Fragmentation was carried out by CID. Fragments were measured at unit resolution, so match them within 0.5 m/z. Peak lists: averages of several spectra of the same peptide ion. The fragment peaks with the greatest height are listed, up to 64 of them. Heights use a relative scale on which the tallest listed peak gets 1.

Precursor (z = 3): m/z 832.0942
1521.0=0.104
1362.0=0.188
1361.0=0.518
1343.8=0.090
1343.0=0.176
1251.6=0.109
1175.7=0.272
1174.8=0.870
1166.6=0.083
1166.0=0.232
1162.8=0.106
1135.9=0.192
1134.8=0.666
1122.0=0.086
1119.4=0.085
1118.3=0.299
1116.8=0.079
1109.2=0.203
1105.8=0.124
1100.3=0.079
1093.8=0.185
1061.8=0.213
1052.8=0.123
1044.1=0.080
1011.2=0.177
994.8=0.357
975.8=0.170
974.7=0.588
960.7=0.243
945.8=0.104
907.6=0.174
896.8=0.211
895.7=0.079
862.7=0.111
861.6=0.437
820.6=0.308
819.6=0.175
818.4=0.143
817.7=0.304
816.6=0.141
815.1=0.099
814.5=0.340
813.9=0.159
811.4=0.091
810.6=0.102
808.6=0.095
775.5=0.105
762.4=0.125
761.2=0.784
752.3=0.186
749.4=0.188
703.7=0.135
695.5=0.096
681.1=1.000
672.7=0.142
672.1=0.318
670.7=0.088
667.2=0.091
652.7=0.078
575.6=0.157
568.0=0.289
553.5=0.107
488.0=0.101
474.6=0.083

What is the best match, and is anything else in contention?
HPLDELGVLC(cam)PTGC(cam)ELQTTLLK - 0.99

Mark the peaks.
474.6 -> y4, 488.0 -> b9++, 553.5 -> y9++, 568.0 -> b10++, 575.6 -> y5, 667.2 -> b12++, 681.1 -> y12++, 695.5 -> b13++, 703.7 -> y6, 761.2 -> y13++, 775.5 -> b14++, 816.6 -> y7, 817.7 -> y14++, 861.6 -> b8, 862.7 -> b8 13C, 895.7 -> y16++, 896.8 -> b16++, 945.8 -> y8, 960.7 -> b17++, 974.7 -> b9, 975.8 -> b9 13C, 1011.2 -> b18++, 1052.8 -> b19-H2O++, 1061.8 -> b19++, 1105.8 -> y9, 1109.2 -> b20-H2O++, 1116.8 -> b10-H2O, 1118.3 -> b20++, 1134.8 -> b10, 1135.9 -> b10 13C, 1162.8 -> y10, 1174.8 -> b21++, 1361.0 -> y12, 1362.0 -> y12 13C, 1521.0 -> y13

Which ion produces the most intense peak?
For m/z 681.1, the assignment is y12++: the last 12 residues (PTGCELQTTLLK), charge 2+.